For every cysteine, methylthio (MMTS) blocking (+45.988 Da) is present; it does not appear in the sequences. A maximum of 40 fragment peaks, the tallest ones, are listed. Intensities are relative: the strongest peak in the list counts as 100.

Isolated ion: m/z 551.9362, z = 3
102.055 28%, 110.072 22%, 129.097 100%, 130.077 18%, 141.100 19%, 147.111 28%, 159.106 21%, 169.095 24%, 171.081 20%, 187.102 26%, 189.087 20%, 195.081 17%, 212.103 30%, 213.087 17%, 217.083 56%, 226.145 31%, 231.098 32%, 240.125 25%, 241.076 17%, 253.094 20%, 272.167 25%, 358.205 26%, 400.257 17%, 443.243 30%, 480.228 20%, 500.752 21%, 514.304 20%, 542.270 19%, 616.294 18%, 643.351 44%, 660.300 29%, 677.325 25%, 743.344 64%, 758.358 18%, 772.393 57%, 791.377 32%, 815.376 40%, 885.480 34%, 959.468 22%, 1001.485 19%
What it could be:
1. EEPKPNPAEEEKEK: weak
Measured neutral mass: 1652.787 Da
Marked peaks: 147.11 y1, 791.38 y6, 959.47 y8, 677.33 b6-H2O, 102.06 a1, 231.10 a2

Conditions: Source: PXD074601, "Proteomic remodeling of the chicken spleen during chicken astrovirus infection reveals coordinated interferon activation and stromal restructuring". The biological material was derived from Gallus gallus. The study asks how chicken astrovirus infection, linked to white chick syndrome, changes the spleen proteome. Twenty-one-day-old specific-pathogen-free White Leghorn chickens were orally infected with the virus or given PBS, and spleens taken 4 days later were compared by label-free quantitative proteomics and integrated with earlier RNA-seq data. Recorded for this sample: strain: specific-pathogen-free White Leghorn; material: spleen; time: 4 days post-infection. The digestion used trypsin. The data come from Q Exactive.